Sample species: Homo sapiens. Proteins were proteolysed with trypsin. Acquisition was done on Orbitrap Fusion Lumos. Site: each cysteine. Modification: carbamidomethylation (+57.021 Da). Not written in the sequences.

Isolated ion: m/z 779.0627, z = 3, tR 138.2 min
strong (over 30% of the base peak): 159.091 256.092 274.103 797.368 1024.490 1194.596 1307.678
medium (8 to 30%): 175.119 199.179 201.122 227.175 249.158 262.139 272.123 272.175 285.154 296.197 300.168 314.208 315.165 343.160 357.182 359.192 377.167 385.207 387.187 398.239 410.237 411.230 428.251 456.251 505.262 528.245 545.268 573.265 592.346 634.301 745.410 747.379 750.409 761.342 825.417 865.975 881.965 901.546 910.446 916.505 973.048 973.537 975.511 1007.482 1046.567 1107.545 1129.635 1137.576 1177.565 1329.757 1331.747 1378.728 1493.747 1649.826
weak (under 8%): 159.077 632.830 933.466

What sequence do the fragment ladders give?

A precursor at m/z 779.0627 with charge 3+ means a neutral mass of 2334.166 Da.

Take water plus a proton (19.018) as the start and read the y series from the C-terminus:
y2 262.139: +243.121 = tentatively D + K, or R + S, order unknown
y3 377.167: +115.028 = D
y4 505.262: +128.095 = K
y5 634.301: +129.039 = E
y6 797.368: +163.067 = Y
y7 910.446: +113.078 = L/I
y8 1024.490: +114.044 = N
y9 1137.576: +113.086 = L/I
y10 1194.596: +57.020 = G
y11 1307.678: +113.082 = L/I
y12 1378.728: +71.050 = A
y13 1493.747: +115.019 = D
y15 1649.826: +156.079 = tentatively G + V, order unknown
From the last y ion to the intact peptide (MH+): 685.35 = a stretch that the mass alone does not identify

Reading the b ions from the N-terminus, with a proton (1.007) as the start:
b2 159.077: +158.070 = tentatively A + S, or G + T, order unknown
b3 274.103: +115.026 = D
b4 387.187: +113.084 = L/I
b5 573.265: +186.078 = W

The complement of y 1649.826 lies 113.09 from b 573.265: L/I

Together the steps give <158.070>DLWL<156.079>DALGLNLYEKD<243.121>, with each open stretch written as its mass. Any L could be I.

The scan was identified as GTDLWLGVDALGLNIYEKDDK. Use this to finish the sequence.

Gap 158.070 -> GT (158.069)
Gap 156.079 -> GV (156.090)
Gap 243.121 -> DK (243.122)
Whole peptide: calculated 2334.174 Da, measured 2334.166.

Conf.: 0.99
Peak annotations:
159.077	b2
159.091	imm. W
256.092	b3-H2O
262.139	y2
272.123	int(GVD)
272.175	int(LW-CO)
274.103	b3
285.154	int(GLN)
300.168	int(LW)
343.160	int(GVDA)
359.192	a4
377.167	y3
385.207	int(LGVD)
387.187	b4
398.239	int(LGLN)
505.262	y4
545.268	a5
573.265	b5
634.301	y5
747.379	y13^2+
797.368	y6
825.417	y15^2+
881.965	y16^2+
910.446	y7
1007.482	y8-NH3
1024.490	y8
1137.576	y9
1177.565	y10-NH3
1194.596	y10
1307.678	y11
1378.728	y12
1493.747	y13
1649.826	y15